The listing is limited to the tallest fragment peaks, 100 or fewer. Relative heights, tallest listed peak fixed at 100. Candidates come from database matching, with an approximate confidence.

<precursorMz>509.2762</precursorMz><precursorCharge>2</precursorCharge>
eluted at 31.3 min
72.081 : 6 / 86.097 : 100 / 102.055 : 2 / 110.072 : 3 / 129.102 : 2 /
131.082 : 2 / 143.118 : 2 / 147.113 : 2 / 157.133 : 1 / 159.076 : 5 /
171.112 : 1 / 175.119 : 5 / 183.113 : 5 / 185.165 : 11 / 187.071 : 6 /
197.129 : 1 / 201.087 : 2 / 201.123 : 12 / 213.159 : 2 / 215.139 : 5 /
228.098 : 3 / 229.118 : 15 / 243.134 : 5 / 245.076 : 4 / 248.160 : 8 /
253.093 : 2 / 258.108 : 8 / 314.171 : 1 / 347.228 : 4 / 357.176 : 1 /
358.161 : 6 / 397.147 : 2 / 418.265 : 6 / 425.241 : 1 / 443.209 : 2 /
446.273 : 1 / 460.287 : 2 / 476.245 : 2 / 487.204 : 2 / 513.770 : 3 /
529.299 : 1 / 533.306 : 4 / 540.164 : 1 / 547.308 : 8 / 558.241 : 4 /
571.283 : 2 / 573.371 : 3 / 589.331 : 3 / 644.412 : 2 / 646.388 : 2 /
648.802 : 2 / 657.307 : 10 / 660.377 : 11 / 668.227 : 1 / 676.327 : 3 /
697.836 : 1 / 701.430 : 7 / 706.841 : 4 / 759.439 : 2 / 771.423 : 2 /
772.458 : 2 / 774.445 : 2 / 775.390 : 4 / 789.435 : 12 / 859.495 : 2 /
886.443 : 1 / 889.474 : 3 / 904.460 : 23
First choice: IDEIEAVTK [99%]
Modifications: none
Monoisotopic mass: 1016.5390 Da
Explained intensity: 61%
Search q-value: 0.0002
Protein's organism: Paracoccus denitrificans
Order not shown by the fragments: none
Ions assigned:
147.113 → y1
248.160 → y2
347.228 → y3
418.265 → y4
547.308 → y5
789.435 → y7
904.460 → y8
229.118 → b2
358.161 → b3
129.102 → y1-H2O
529.299 → y5-H2O
771.423 → y7-H2O
886.443 → y8-H2O
201.123 → a2
143.118 → int AV-CO
171.112 → int AV
201.087 → int EA
215.139 → int EI-CO
243.134 → int EI
245.076 → int DE
314.171 → int IEA
487.204 → int DEIE
72.081 → imm(V)
86.097 → imm(L/I)
102.055 → imm(E)
Likely co-fragmented peptide: IVGDDHDQISASIR, charge 3, m/z 509.26; its peaks: y1 175.119, b2 213.159, y4 446.273, y5 533.306, y6 646.388, y7 774.445, y8 889.474

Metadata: Organism(s): Paracoccus denitrificans SD1. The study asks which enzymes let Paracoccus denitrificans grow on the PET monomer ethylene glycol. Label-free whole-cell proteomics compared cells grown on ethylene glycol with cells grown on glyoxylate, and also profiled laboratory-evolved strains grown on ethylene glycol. The digestion used trypsin. Mass spectrometer: Orbitrap Exploris 480. Fragmentation method: HCD.